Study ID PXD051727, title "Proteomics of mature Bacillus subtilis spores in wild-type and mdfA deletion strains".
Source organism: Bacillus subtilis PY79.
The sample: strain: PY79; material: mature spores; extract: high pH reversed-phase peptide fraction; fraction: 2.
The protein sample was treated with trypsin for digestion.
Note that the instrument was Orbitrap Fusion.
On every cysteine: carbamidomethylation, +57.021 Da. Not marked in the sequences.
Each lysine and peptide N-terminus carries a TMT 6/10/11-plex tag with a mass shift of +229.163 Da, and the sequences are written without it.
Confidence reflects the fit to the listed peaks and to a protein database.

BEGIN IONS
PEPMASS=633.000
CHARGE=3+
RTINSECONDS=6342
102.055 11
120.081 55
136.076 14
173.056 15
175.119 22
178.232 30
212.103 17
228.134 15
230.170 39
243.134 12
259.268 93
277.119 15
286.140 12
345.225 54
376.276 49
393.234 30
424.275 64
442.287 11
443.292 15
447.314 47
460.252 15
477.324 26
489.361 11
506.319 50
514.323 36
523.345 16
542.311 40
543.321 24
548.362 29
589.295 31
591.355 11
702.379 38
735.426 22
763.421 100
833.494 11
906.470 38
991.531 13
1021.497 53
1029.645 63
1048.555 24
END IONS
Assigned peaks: 102.055 -> imm(E); 120.081 -> imm(F); 136.076 -> imm(Y); 173.056 -> DG internal; 175.119 -> y(1); 230.170 -> intact tag; 243.134 -> EI internal; 286.140 -> IDG internal; 345.225 -> y(3); 393.234 -> b(1); 460.252 -> y(4); 506.319 -> b(2); 589.295 -> y(5); 702.379 -> y(6); 735.426 -> a(4); 763.421 -> b(4); 906.470 -> y(8); 991.531 -> b(6); 1021.497 -> y(9); 1048.555 -> b(7)
Possible sequences: {"YLQEIDGFIEDGLR": "confident"}
Mods: only the fixed ones | Formula: C83[13C]4H134N19[15N]O27 | Monoisotopic mass: 1895.9832 Da | Share of listed intensity explained: 51% | From protein: Spore coat protein I (cotI, O34656) | Residues: 199-212 | Taxon: Bacillus subtilis | Precursor neutral mass: 1895.978 Da | Specificity: one end was not made by the enzyme | Stretches of unproven order: Q3-E4, G12-L13